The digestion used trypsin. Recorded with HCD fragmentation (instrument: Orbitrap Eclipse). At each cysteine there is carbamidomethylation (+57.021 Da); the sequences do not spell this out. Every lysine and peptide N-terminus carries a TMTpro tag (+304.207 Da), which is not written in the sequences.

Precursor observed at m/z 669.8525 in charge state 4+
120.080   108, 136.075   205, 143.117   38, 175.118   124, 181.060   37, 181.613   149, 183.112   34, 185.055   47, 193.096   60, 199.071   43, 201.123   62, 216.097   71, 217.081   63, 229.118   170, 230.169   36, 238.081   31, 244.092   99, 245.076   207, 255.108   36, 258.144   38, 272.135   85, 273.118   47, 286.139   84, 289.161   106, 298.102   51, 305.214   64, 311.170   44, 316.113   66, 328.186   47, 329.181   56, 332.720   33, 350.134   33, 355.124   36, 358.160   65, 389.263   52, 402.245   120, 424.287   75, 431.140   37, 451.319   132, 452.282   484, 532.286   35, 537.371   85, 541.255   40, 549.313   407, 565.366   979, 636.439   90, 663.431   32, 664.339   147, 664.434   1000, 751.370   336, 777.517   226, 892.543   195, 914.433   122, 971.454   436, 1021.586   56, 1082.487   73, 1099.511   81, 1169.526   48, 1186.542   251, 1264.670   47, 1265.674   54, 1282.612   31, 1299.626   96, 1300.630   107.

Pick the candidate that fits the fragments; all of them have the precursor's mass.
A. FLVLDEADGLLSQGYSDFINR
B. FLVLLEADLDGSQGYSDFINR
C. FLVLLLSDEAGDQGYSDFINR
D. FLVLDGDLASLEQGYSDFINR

Answer: A
Tally of matched b and y ions: 18 for A, 14 for B, 13 for C and 14 for D.

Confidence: 99%
Annotation: b3 664.43, b2 565.37, b1 452.28, y8 971.45, y4 549.31, y6 751.37, y10 1186.54, b4 777.52, internal-DE 245.08, imm(Y) 136.08, b5 892.54, internal-LD 229.12, y5 664.34, y1 175.12, y7 914.43, y3 402.25, imm(F) 120.08, y11 isotope 1300.63, y2 289.16, internal-ADG 244.09, y11 1299.63, a3 636.44, y2-NH3 272.14, a2 537.37, internal-DGL 286.14, y9 1099.51, a1 424.29, y9-NH3 1082.49, internal-SQ 216.10, internal-DEA 316.11, internal-LDE 358.16, intact tag 305.21, internal-DE-CO 217.08, internal-LS 201.12, internal-LSQ 329.18, b6 1021.59, b9 isotope 1265.67, internal-DEA-H2O 298.10, y10-NH3 1169.53, b9 1264.67, internal-VLD 328.19, internal-SQG 273.12, internal-LSQ-H2O 311.17, y9-H2O++ 541.26, internal-DEAD 431.14, internal-SQG-H2O 255.11, y4-NH3 532.29, internal-LS-H2O 183.11, internal-SDF 350.13, y11-NH3 1282.61